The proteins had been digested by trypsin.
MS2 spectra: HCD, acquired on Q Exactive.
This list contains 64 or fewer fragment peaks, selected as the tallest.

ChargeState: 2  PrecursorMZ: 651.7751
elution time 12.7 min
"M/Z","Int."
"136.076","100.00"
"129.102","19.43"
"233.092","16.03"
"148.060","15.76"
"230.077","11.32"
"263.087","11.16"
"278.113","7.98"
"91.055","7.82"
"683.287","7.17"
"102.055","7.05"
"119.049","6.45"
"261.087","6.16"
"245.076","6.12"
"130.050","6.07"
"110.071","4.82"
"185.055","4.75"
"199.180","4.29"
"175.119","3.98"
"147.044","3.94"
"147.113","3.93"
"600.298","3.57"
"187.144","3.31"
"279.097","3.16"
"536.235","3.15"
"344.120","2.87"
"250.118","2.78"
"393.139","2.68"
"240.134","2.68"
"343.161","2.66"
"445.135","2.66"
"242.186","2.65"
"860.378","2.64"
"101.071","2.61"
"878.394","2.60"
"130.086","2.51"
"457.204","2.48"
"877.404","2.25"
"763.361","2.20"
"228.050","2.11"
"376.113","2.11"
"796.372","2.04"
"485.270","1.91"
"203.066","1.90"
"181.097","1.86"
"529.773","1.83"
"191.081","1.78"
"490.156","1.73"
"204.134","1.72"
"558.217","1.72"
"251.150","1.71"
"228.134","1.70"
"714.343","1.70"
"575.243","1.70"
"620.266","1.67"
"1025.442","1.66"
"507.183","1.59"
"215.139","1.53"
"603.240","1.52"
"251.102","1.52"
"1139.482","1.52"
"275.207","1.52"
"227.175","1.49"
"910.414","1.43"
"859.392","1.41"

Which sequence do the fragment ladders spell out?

The precursor at m/z 651.7751 with charge 2+ has a neutral mass of 1301.536 Da.

y ladder as read from the C-terminus, with water plus a proton (19.018) as the base:
y1 148.060: +129.042 = E
y2 263.087: +115.027 = D
y? 683.287: +420.200 = a gap, not read here
y? 796.372: +113.085 = L/I
y? 910.414: +114.042 = N
y? 1025.442: +115.028 = D
y? 1139.482: +114.040 = N
From the final y ion to the full peptide (MH+): 163.06 = Y

Starting from a proton (1.007), the b series reads from the N-terminus:
b2 278.113: +277.106 = a mass that would fit N + Y
b3 393.139: +115.026 = D
b4 507.183: +114.044 = N
b5 620.266: +113.083 = L/I
b7 877.404: +257.138 = a mass that would fit E + K, or R + T
Mass difference, last b ion to MH+ minus H2O: 407.13 = a gap, not read here

Joining the ladders at b 877.404 and y 263.087: 163.06 = Y

From these steps alone: YNDNL[gap 257.138]YDE. L is written for L/I.

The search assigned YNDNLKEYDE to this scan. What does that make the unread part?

257.138 = KE (calculated 257.138)
Calculated mass 1301.541 Da; observed 1301.536 Da.

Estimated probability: 0.99
Marked peaks: 136.076 Y immonium; 148.060 y1; 230.077 internal-ND; 263.087 y2; 278.113 b2; 683.287 y5; 102.055 E immonium; 261.087 b2-NH3; 245.076 y2-H2O; 130.050 y1-H2O; 279.097 internal-YD; 536.235 internal-KEYD; 344.120 internal-NDN; 250.118 a2; 393.139 b3; 343.161 internal-DNL; 242.186 internal-LK; 860.378 b7-NH3; 457.204 internal-NDNL; 877.404 b7; 376.113 b3-NH3; 796.372 y6; 485.270 internal-NLKE; 490.156 b4-NH3; 228.134 internal-NL; 620.266 b5; 1025.442 y8; 507.183 b4; 603.240 b5-NH3; 251.102 internal-YD-CO; 1139.482 y9; 910.414 y7; 859.392 b7-H2O